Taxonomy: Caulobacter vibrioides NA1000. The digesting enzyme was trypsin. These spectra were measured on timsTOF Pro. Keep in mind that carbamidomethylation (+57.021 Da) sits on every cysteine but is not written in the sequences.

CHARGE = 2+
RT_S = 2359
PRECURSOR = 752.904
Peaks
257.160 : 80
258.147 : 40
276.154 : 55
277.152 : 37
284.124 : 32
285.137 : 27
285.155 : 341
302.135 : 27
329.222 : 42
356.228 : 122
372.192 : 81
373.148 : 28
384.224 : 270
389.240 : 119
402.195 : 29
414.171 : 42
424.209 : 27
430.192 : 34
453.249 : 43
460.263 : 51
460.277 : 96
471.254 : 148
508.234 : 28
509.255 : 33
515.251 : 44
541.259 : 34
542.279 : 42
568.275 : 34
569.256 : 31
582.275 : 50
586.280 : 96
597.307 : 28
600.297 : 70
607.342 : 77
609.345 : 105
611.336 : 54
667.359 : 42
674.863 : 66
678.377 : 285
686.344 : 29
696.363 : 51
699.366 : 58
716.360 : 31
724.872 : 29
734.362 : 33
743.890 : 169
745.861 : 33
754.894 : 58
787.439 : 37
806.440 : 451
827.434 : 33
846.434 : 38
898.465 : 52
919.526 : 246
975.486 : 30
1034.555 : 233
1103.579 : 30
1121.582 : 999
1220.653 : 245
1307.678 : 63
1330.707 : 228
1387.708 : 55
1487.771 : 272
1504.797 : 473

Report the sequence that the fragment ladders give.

Precursor (2+) at m/z 752.904: neutral mass 1503.793 Da.

Starting from water plus a proton (19.018), the y series reads from the C-terminus:
y2 276.154: +257.136 = tentatively A + W, or E + K, or R + T, order unknown
y3 389.240: +113.086 = L/I
y4 460.277: +71.037 = A
y5 607.342: +147.065 = F
y6 678.377: +71.035 = A
y7 806.440: +128.063 = Q
y8 919.526: +113.086 = L/I
y9 1034.555: +115.029 = D
y10 1121.582: +87.027 = S
y11 1220.653: +99.071 = V
Subtracting the last y ion from MH+: 284.15 = tentatively Q + R, order unknown

b series | from N-terminus | start H+ (1.007):
b? 285.155: +284.148 = tentatively Q + R, order unknown
b? 384.224: +99.069 = V
b? 471.254: +87.030 = S
b? 586.280: +115.026 = D
b? 699.366: +113.086 = L/I
b? 827.434: +128.068 = Q
b? 898.465: +71.031 = A

These singly charged ions give only part of the sequence: [gap 284.148]VSDLQAFAL[gap 257.136]. Read L as L or I.

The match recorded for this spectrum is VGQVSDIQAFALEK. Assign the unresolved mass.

Gap 284.148 -> VGQ (284.148)
Gap 257.136 -> EK (257.138)
The whole peptide comes to 1503.793 Da, against 1503.793 measured.

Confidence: 99%
What each peak is:
ion	m/z
y2	276.154
y3	389.240
y4	460.277
y5	607.342
y6	678.377
y7	806.440
y8	919.526
y8++	460.263
y9	1034.555
y10	1121.582
y11	1220.653
y12++	674.863
b3	285.155
b4	384.224
b5	471.254
b6	586.280
b7	699.366
b8	827.434
b9	898.465
y2-H2O	258.147
y10-H2O	1103.579
y12-H2O	1330.707
y13-H2O	1387.708
b5-H2O	453.249
b6-H2O	568.275
b6-NH3	569.256
a3	257.160
a4	356.228
parent-H2O++	743.890
parent	1504.797
internal VSD-H2O	284.124
internal VSD	302.135
internal QVSD	430.192